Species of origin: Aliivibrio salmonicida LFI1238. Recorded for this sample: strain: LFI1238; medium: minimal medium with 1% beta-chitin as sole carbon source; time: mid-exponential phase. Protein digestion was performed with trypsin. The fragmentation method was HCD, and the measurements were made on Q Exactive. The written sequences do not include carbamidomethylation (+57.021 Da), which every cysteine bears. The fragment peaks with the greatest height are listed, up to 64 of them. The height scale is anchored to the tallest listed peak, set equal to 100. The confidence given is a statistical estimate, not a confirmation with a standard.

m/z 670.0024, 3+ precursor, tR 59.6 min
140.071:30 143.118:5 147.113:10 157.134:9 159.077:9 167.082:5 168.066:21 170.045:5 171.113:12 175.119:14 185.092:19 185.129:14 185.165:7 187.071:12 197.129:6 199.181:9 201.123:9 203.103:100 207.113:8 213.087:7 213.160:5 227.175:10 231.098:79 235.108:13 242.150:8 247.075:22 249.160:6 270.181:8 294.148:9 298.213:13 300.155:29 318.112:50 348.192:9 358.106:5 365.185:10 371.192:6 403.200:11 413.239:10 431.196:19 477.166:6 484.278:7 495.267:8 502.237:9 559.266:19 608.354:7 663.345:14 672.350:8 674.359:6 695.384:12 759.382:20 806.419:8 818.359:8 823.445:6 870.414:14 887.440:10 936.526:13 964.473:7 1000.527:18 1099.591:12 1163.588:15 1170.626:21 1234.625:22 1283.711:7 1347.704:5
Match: TEMDALIAYLQSLGHAM[+15.9949]K [99%]
Elemental formula: C87H142N22O28S2 | Theoretical neutral mass: 2006.9805 Da | Share of listed intensity explained: 79% | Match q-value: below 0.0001 | Protein match: Mono-heme cytochrome c (fixO, B6ELT1) | Taxon: Aliivibrio salmonicida | Measured neutral mass: 2006.985 Da | Residues the ladder does not order: T1-E2, M3-D4, A5-L6, G14-H15
Annotation:
  203.103 a2
  231.098 b2
  318.112 internal-MDA
  300.155 internal-DAL
  1234.625 y11
  247.075 internal-MD
  1170.626 y11-CH4SO
  759.382 y7
  559.266 y5
  431.196 internal-MDAL
  1000.527 y9
  1163.588 y10
  870.414 y8-NH3
  185.129 internal-AL
  235.108 internal-AY
  936.526 y9-CH4SO
  298.213 internal-ALI
  187.071 internal-DA
  1099.591 y10-CH4SO
  171.113 internal-LG
  695.384 y7-CH4SO
  887.440 y8
  365.185 y3
  227.175 internal-LI
  413.239 internal-DALI
  147.113 y1
  201.123 internal-SL
  159.077 internal-DA-CO
  157.134 internal-AL-CO
  294.148 y2
  199.181 internal-LI-CO
  348.192 internal-IAY
  672.350 y6
  207.113 internal-AY-CO
  495.267 y5-CH4SO
  242.150 internal-LQ
  213.087 b2-H2O
  608.354 y6-CH4SO
  1283.711 y12-CH4SO
  823.445 y8-CH4SO
  371.192 y7-H2O 2+
  477.166 b4
  674.359 y12 2+
  143.118 internal-LG-CO
  1347.704 y12